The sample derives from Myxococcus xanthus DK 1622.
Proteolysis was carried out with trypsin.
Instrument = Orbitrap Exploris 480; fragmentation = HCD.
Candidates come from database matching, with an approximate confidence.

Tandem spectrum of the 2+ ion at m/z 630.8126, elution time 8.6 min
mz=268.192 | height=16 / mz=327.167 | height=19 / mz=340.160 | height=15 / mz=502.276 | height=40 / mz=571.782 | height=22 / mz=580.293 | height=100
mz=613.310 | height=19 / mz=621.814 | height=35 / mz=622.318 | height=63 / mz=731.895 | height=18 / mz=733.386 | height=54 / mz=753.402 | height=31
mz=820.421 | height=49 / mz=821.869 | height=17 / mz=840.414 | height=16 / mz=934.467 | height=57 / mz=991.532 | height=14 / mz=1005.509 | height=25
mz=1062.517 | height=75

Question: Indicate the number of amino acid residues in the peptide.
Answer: Its length is 13 residues.

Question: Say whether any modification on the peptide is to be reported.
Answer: Negative.

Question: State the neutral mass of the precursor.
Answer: 1259.611 Da [(m/z − 1.00728) × 2].

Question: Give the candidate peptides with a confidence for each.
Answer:
#1 TPGANSTPSSVSR (confidence 0.99)

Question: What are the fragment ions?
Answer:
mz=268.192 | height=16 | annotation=? / mz=327.167 | height=19 | annotation=b4 / mz=340.160 | height=15 | annotation=? / mz=502.276 | height=40 | annotation=? / mz=571.782 | height=22 | annotation=y12-NH3++ / mz=580.293 | height=100 | annotation=y12++
mz=613.310 | height=19 | annotation=? / mz=621.814 | height=35 | annotation=precursor-H2O++ / mz=622.318 | height=63 | annotation=? / mz=731.895 | height=18 | annotation=? / mz=733.386 | height=54 | annotation=y7 / mz=753.402 | height=31 | annotation=?
mz=820.421 | height=49 | annotation=y8 / mz=821.869 | height=17 | annotation=? / mz=840.414 | height=16 | annotation=? / mz=934.467 | height=57 | annotation=y9 / mz=991.532 | height=14 | annotation=? / mz=1005.509 | height=25 | annotation=y10
mz=1062.517 | height=75 | annotation=y11